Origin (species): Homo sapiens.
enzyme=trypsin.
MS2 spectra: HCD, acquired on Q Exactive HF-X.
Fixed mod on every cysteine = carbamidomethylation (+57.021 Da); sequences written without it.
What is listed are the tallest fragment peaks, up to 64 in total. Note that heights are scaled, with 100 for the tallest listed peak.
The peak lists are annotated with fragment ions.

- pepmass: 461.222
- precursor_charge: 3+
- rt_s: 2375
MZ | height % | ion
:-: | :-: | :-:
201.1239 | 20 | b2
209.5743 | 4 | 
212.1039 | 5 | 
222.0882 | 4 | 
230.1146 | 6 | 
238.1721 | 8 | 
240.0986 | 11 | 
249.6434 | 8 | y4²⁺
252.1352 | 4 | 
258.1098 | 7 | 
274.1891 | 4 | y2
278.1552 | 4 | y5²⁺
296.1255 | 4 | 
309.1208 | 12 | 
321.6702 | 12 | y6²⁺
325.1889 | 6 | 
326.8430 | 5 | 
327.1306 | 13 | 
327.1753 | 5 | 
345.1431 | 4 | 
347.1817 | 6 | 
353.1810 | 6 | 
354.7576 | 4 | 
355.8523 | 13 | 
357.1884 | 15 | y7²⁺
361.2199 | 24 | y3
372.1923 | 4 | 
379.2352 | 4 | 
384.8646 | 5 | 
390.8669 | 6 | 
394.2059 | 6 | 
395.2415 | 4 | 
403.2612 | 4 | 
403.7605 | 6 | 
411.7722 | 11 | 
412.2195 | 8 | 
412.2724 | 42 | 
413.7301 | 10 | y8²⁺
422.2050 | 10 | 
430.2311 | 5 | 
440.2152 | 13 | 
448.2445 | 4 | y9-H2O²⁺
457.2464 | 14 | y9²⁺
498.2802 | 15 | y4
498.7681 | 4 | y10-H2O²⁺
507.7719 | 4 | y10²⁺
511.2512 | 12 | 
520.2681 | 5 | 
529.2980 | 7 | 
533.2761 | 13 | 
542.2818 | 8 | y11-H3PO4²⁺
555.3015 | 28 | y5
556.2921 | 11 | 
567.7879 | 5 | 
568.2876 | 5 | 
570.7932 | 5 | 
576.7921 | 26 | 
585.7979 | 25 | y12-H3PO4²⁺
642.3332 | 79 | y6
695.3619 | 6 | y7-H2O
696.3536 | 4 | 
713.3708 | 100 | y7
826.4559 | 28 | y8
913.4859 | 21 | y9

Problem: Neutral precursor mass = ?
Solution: That works out to 1380.644 Da: (m/z − 1.00728) × 3.

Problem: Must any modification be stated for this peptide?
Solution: Yes, list phosphorylation on S3.

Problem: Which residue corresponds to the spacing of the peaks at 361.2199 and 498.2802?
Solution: The distance between the peaks is 137.0603, which fits the residue mass of histidine (H), 137.0589.

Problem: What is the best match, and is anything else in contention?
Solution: {"LSS[Phospho]TSLASGHSVR": 0.90, "LSST[Phospho]SLASGHSVR": 0.05}

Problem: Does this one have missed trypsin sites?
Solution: None.

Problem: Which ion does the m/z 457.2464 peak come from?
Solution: The annotation at m/z 457.2464 is y9²⁺, which stands for the last 9 residues (SLASGHSVR), charge 2+.

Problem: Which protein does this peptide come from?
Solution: Serine/threonine-protein kinase D2 (PRKD2, Q9BZL6), residues 196 to 208.